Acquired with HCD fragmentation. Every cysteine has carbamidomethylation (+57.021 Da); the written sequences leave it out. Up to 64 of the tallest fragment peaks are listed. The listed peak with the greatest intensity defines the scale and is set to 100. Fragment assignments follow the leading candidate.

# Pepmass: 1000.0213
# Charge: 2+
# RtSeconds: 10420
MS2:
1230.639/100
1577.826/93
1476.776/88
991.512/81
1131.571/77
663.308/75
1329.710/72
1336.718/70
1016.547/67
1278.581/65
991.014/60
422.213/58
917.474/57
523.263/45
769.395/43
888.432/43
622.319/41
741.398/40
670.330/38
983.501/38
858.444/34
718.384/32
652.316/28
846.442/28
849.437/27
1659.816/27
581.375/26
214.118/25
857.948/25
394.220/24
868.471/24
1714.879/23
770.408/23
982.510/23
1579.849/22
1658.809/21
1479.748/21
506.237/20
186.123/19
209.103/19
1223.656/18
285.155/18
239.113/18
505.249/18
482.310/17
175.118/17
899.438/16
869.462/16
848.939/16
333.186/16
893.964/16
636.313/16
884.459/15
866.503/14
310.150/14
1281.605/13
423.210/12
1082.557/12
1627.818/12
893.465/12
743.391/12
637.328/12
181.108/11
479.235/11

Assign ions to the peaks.
175.118 is y1, 333.186 is y3, 718.384 is y7, 846.442 is y8, 917.474 is y9, 1016.547 is y10, 1131.571 is y11, 1230.639 is y12, 1329.710 is y13, 1476.776 is y14, 1577.826 is y15, 1714.879 is y16, 857.948 is y16²⁺, 893.465 is y17²⁺, 214.118 is b2, 285.155 is b3, 422.213 is b4, 523.263 is b5, 670.330 is b6, 769.395 is b7, 868.471 is b8, 983.501 is b9, 1082.557 is b10, 884.459 is b17²⁺, 848.939 is y16-H2O²⁺, 849.437 is y16-NH3²⁺, 505.249 is b5-H2O, 506.237 is b5-NH3, 652.316 is b6-H2O, 186.123 is a2, 394.220 is a4, 741.398 is a7, 991.014 is precursor-H2O²⁺, 991.512 is precursor-NH3²⁺, 181.108 is int AH-CO, 209.103 is int AH, 239.113 is int HT, 310.150 is int AHT, 858.444 is y16²⁺ 13C, 893.964 is y17²⁺ 13C

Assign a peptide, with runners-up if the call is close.
NVAHTFVVDVAQGTQVTGR
Reliability: 99%

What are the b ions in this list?
b2, b3, b4, b5, b6, b7, b8, b9, b10 and b17.